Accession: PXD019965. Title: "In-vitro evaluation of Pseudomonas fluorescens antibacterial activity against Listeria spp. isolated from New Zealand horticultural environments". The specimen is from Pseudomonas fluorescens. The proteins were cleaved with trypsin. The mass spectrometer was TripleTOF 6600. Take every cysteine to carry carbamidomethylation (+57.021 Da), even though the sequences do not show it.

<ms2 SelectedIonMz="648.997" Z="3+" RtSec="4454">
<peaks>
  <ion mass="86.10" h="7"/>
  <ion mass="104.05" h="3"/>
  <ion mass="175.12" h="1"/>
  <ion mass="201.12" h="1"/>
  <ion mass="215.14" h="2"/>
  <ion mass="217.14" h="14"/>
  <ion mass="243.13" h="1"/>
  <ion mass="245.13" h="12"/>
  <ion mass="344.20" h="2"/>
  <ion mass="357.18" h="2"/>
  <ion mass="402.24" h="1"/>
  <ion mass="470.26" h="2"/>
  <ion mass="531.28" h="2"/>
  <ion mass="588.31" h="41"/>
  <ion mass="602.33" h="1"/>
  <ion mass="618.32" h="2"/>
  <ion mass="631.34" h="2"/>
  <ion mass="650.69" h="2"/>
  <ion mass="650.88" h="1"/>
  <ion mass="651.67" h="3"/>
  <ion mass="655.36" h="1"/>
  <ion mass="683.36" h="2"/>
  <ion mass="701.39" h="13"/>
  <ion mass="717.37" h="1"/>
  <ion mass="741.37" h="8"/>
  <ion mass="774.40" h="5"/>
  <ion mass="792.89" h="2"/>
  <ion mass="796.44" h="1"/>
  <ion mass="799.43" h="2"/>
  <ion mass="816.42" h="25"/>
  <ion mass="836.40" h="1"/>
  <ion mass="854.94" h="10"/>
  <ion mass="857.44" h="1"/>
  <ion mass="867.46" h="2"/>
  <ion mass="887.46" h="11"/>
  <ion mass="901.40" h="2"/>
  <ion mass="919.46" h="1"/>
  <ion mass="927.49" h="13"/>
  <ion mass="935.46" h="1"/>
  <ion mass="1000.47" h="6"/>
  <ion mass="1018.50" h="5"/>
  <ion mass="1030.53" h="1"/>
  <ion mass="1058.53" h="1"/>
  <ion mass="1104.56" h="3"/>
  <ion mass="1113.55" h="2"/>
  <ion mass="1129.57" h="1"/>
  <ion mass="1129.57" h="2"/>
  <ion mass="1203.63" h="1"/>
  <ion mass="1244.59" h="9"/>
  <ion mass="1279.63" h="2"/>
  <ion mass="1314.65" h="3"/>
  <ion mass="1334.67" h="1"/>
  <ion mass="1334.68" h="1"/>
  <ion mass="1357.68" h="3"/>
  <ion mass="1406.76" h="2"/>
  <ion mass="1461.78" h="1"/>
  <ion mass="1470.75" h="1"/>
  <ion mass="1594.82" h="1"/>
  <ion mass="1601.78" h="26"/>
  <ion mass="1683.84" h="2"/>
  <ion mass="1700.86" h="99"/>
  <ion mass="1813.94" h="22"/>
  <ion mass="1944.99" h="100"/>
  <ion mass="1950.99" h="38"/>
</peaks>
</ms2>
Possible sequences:
- MLVMRPAQMADLGEVQR - confident
Theoretical neutral mass: 1943.9743 Da
Explained intensity: 78%
Bonds covered: 13 of 16
Neutral mass: 1943.969 Da
Order taken from the database: P6-A7, G13-E14, V15-Q16
Interpreted peaks:
L/I immonium: 86.10
M immonium: 104.05
y1: 175.12
a2: 217.14
b2: 245.13
b3: 344.20
y3: 402.24
y5: 588.31
b5: 631.34
y6: 701.39
y14-NH3++: 792.89
b7: 799.43
y7: 816.42
y8: 887.46
b8: 927.49
y9: 1018.50
a9: 1030.53
b9: 1058.53
b10: 1129.57
b11: 1244.59
y12: 1314.65
b12: 1357.68
y13: 1470.75
y14: 1601.78
y15-NH3: 1683.84
y15: 1700.86
y16: 1813.94
precursor: 1944.99